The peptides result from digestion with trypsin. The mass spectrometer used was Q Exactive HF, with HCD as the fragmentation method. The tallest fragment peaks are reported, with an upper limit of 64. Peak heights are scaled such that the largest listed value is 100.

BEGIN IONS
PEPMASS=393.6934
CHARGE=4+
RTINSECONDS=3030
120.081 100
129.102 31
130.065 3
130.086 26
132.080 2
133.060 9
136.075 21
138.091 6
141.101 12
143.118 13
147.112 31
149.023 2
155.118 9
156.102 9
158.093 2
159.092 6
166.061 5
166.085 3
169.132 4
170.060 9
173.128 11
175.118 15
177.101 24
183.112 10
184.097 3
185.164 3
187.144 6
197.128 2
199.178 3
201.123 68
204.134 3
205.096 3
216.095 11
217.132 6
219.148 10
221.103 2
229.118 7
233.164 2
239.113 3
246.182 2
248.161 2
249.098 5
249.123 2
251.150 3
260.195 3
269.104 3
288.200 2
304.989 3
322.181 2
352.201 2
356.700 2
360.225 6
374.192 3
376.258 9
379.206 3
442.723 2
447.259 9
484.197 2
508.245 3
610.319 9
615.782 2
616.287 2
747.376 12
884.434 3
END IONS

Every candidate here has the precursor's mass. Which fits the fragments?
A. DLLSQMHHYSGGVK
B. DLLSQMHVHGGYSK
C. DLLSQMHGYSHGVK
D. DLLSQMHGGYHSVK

Final answer: A, DLLSQMHHYSGGVK. Match counts for b and y ions: 12 for A, 8 for B, 9 for C and 9 for D.

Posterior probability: 0.99
Ion assignments: 129.102 (y1-H2O) | 130.086 (y1-NH3) | 136.075 (Y immonium) | 147.112 (y1) | 201.123 (a2) | 229.118 (b2) | 246.182 (y2) | 360.225 (y4) | 374.192 (y7²⁺) | 442.723 (y8²⁺) | 447.259 (y5) | 484.197 (int(SQMH)) | 508.245 (y9²⁺) | 610.319 (y6) | 615.782 (y11²⁺) | 616.287 (y11²⁺ M+1) | 747.376 (y7) | 884.434 (y8)